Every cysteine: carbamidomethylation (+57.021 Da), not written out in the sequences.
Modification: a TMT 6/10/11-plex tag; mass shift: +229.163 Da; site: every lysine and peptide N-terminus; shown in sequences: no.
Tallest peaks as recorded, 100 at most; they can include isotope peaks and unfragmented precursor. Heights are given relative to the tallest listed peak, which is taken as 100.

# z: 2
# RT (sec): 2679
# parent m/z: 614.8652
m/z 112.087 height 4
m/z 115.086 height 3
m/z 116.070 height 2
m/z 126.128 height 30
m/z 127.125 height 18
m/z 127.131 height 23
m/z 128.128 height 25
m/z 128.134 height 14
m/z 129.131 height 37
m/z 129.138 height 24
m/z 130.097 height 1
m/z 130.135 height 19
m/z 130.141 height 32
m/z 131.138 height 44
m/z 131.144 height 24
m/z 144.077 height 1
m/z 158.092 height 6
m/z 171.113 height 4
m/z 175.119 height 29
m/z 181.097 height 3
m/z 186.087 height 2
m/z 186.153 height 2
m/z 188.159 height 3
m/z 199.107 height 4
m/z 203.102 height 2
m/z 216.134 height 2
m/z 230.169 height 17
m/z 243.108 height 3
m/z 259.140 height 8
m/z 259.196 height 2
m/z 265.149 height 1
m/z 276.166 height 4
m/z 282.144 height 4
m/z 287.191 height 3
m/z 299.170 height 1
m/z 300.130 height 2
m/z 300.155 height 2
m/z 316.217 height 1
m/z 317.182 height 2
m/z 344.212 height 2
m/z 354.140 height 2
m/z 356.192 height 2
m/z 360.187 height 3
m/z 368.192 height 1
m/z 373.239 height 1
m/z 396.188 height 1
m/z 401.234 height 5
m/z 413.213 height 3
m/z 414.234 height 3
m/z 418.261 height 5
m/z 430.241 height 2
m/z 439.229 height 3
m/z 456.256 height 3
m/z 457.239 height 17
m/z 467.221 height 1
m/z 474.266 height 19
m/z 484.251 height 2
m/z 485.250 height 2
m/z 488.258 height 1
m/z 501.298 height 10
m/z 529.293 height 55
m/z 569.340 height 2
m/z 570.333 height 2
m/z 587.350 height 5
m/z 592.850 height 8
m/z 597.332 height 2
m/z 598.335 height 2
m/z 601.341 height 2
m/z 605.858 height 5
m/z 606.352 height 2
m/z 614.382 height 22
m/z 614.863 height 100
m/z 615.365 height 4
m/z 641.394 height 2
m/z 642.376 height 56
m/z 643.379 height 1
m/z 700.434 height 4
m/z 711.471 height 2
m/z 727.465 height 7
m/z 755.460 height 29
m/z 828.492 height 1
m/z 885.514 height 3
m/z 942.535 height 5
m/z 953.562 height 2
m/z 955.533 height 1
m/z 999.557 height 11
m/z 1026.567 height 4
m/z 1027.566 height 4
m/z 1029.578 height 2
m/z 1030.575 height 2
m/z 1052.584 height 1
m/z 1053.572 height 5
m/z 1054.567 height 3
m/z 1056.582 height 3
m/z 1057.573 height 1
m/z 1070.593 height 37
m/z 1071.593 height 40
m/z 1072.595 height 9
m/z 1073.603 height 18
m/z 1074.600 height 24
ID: GGGQIIPTTR [99%]
Calculated monoisotopic mass: 1227.7138 Da; Taxon: Drosophila melanogaster; Precursor neutral mass: 1227.716 Da
Fragment matches:
imm(R-NH3) 112.087
reporter ion 126.128
reporter ion 127.125
reporter ion 127.131
reporter ion 128.128
reporter ion 128.134
reporter ion 129.131
reporter ion 129.138
reporter ion 130.135
reporter ion 130.141
reporter ion 131.138
reporter ion 131.144
y1-NH3 158.092
internal PT-CO 171.113
y1 175.119
internal PT-H2O 181.097
internal GQ 186.087
internal PT 199.107
internal TT 203.102
tag ion 230.169
internal GGQ 243.108
y2-NH3 259.140
a1 259.196
y2 276.166
internal PTT-H2O 282.144
b1 287.191
internal GQI 299.170
internal PTT 300.155
a2 316.217
b2 344.212
internal GGQI 356.192
y3-NH3 360.187
a3 373.239
b3 401.234
y4-H2O 456.256
y4-NH3 457.239
y4 474.266
a4 501.298
b4 529.293
y5-H2O 569.340
y5 587.350
prec-H2O++ 605.858
prec-NH3++ 606.352
a5 614.382
prec++ 614.863
prec++ isotope 615.365
b5 642.376
b5 isotope 643.379
y6 700.434
a6 727.465
b6 755.460
y7 828.492
y8 885.514
y9 942.535
b8 953.562

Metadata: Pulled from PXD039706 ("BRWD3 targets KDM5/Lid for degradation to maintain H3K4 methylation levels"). Taxonomy: Drosophila melanogaster. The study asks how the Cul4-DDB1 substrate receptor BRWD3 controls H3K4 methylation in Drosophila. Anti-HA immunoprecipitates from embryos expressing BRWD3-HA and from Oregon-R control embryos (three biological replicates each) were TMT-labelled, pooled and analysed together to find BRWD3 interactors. For digestion, trypsin was used. Mass spectrometer: Orbitrap Fusion. Fragmentation method: HCD.